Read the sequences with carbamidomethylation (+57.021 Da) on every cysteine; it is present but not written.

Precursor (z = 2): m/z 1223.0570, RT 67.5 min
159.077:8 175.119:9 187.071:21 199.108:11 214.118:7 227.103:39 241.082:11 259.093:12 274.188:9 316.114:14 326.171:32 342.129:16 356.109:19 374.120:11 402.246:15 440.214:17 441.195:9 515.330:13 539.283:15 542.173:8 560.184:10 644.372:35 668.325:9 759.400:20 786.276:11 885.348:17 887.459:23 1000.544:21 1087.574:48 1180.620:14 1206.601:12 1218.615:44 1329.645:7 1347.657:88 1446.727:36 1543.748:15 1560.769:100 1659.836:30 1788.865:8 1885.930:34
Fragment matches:
y2+	274.188
y3+	402.246
y4+	515.330
y5+	644.372
y6+	759.400
y7+	887.459
y8+	1000.544
y9+	1087.574
y10+	1218.615
y11+	1347.657
y12+	1446.727
y13+	1560.769
y14+	1659.836
y15+	1788.865
y16+	1885.930
b2+	187.071
b3+	316.114
b5+	560.184
b7+	786.276
b8+	885.348
y11-H2O+	1329.645
y13-NH3+	1543.748
b5-H2O+	542.173
a2+	159.077
int(PE-CO)	199.108
int(VN)	214.118
int(PE)	227.103
int(EE-H2O)	241.082
int(EE)	259.093
int(PEV)	326.171
int(EDP)	342.129
int(EED-H2O)	356.109
int(EED)	374.120
int(PEVN)	440.214
int(DPEV)	441.195
int(PEVNV)	539.283
int(PEVNVE)	668.325
Candidates:
- GEEEDPEVNVEMSLQDEIQRV	99%
Modifications: none
Formula: C100H161N27O42S
Precursor error: -0.8 ppm
Cleavages seen: 17 of 20
Order not fixed by the main ion series: G1-E2, E4-D5, R20-V21

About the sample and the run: Organism: Homo sapiens. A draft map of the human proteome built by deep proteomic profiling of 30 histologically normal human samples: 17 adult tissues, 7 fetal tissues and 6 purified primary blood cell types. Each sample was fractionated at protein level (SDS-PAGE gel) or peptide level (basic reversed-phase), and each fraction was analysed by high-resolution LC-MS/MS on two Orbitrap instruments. The technique used to fragment the peptides was HCD.